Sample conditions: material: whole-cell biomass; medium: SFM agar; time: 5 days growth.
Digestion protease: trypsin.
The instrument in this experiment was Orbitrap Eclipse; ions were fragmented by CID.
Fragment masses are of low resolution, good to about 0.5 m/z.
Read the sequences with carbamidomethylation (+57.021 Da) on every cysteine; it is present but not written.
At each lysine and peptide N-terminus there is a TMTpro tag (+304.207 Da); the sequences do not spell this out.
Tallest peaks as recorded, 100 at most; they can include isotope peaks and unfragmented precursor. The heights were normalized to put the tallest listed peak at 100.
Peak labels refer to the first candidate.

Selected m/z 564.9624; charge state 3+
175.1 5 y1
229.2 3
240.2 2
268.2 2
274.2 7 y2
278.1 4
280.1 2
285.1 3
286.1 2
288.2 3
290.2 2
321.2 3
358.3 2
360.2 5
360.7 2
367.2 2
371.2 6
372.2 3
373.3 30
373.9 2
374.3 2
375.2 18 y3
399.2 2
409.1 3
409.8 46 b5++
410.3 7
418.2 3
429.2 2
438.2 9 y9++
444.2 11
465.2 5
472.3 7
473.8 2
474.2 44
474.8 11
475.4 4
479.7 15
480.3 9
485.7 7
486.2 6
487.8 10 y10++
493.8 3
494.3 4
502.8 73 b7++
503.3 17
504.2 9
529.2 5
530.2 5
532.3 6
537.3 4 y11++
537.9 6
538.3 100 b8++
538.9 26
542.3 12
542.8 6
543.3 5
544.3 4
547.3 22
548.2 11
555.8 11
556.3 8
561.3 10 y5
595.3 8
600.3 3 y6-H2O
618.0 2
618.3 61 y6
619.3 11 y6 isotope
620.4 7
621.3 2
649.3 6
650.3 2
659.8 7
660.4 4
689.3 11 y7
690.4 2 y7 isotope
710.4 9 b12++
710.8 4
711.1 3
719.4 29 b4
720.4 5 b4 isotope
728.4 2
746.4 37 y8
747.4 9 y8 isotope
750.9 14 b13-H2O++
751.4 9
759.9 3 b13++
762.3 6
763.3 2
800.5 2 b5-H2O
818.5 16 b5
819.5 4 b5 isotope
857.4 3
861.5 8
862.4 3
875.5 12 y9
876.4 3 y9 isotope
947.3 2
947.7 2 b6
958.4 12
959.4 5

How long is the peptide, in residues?
Residues: 14.

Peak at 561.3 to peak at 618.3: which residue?
The gap is 57.0, which matches glycine (G), residue mass 57.0.

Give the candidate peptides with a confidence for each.
DAEVVEGAGGETVR (prob. 0.99)